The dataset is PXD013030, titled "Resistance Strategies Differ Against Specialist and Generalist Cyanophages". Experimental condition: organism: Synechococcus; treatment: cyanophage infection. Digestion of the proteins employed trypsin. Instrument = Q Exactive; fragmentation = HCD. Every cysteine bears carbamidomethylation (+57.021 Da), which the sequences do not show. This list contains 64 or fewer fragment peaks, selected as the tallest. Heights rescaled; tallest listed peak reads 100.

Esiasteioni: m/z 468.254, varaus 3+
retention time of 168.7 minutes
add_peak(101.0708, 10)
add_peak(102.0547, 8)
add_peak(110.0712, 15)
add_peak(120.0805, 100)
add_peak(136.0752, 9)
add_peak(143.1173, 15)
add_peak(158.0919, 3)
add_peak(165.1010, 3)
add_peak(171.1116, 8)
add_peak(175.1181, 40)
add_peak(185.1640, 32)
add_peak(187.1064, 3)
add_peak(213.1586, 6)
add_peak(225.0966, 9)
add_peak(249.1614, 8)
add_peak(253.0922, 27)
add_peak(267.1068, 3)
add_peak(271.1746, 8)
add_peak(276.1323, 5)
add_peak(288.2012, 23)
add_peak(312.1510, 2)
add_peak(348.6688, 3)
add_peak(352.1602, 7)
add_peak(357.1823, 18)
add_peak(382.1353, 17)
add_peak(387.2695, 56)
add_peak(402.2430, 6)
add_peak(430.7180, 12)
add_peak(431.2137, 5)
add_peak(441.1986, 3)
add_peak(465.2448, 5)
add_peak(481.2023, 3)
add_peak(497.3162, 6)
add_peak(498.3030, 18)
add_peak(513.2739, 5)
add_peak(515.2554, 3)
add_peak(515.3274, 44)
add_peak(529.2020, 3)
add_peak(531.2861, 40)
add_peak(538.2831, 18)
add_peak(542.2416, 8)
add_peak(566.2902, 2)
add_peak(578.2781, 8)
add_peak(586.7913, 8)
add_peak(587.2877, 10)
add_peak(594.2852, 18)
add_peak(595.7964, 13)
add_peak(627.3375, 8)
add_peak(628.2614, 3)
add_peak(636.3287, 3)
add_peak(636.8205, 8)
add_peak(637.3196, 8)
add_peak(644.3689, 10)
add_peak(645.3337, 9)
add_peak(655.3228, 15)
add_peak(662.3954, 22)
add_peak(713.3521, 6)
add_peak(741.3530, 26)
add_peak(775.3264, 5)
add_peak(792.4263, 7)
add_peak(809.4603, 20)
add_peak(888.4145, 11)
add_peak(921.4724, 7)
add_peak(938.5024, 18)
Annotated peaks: y1 175.1181 | y2 288.2012 | y3 387.2695 | y4 515.3274 | y5 662.3954 | y6 809.4603 | y7 938.5024 | y8^2+ 538.2831 | y9^2+ 595.7964 | y10^2+ 645.3337 | b2 213.1586 | b4 465.2448 | b5 594.2852 | b6 741.3530 | b7 888.4145 | y1-17 158.0919 | y2-17 271.1746 | y4-18 497.3162 | y4-17 498.3030 | y7-17 921.4724 | y9-18^2+ 586.7913 | y9-17^2+ 587.2877 | y10-18^2+ 636.3287 | y10-17^2+ 636.8205 | a2 185.1640 | a5 566.2902 | int. DH-28 225.0966 | int. DH 253.0922 | int. HE 267.1068 | int. FQ 276.1323 | int. VDH 352.1602 | int. DHE 382.1353 | int. VDHE 481.2023 | int. DHEF 529.2020 | imm(Q) 101.0708 | imm(E) 102.0547 | imm(H) 110.0712 | imm(F) 120.0805 | y10-17^2+ 13C 637.3196
Peptide: LVDHEFFQVLR (very strong)
Modified residues: none; Chemical formula: C66H99N17O17; Calculated mass: 1401.7405 Da; Matched intensity: 75%; Cleavages seen: 10 of 10